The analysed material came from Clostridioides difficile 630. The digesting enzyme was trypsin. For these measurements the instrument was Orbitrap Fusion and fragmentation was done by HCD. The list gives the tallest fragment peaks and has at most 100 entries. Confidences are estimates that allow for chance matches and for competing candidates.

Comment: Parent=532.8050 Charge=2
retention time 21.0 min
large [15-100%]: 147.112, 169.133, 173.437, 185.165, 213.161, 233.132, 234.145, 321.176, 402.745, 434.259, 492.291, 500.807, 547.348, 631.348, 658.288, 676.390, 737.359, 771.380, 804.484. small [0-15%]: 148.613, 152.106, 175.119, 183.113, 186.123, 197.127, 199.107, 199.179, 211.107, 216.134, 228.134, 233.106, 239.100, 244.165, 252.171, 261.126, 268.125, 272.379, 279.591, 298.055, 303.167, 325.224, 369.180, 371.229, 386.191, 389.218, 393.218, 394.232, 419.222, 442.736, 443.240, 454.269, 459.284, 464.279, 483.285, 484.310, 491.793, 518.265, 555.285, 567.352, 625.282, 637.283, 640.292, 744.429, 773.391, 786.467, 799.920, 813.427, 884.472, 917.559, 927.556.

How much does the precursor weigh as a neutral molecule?
The value is 1063.595 Da, the product of (m/z − 1.00728) and 2.

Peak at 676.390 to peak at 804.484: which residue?
Observed difference: 128.094. Matching residue: lysine (K). Residue mass: 128.095.

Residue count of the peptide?
Its length is 9 residues.

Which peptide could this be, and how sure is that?
  M[Oxidation]IKEILSSK 99%

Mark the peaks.
147.112 y1, 197.127 b2-CH4SO, 216.134 y2-H2O, 233.132 a2, 234.145 y2, 261.126 b2, 303.167 y3-H2O, 321.176 y3, 325.224 b3-CH4SO, 371.229 int(IKE), 389.218 b3, 394.232 y7-NH3++, 402.745 y7++, 434.259 y4, 454.269 b4-CH4SO, 459.284 y8++, 484.310 int(IKEI), 500.807 p-CH4SO++, 518.265 b4, 547.348 y5, 567.352 b5-CH4SO, 631.348 b5, 676.390 y6, 744.429 b6, 786.467 y7-H2O, 804.484 y7, 917.559 y8